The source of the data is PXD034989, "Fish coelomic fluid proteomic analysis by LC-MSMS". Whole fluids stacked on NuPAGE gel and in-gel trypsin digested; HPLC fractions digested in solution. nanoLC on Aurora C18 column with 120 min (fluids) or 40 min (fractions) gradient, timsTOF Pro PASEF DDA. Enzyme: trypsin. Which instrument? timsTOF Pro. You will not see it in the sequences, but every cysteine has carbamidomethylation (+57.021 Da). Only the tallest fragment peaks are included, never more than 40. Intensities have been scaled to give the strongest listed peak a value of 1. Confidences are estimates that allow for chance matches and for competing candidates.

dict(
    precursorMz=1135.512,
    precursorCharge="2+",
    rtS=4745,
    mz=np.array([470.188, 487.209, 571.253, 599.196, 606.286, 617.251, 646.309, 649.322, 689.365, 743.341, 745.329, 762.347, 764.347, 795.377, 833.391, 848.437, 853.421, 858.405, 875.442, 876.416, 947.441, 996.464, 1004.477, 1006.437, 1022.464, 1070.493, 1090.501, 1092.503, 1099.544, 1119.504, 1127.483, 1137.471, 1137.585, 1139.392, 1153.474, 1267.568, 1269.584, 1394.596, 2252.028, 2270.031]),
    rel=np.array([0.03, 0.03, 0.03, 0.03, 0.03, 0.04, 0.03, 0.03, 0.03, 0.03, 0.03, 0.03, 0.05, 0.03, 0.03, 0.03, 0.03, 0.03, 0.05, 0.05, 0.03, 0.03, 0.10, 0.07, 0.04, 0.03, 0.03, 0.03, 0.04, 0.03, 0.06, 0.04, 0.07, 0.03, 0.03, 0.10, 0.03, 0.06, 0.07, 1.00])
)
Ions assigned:
- 470.188: b5-NH3
- 487.209: b5
- 617.251: b6-NH3
- 689.365: y6
- 745.329: b7-NH3
- 762.347: b7
- 858.405: b8-NH3
- 875.442: b8
- 1004.477: b9
- 1006.437: y9
- 1099.544: b10-H2O
- 1153.474: y10
- 2270.031: precursor
Best hit: GSLNDFQIELM[Oxidation]DDSWSTPAK
Est. probability: 90%
Calculated mass: 2269.0209 Da
Bonds covered: 7 of 19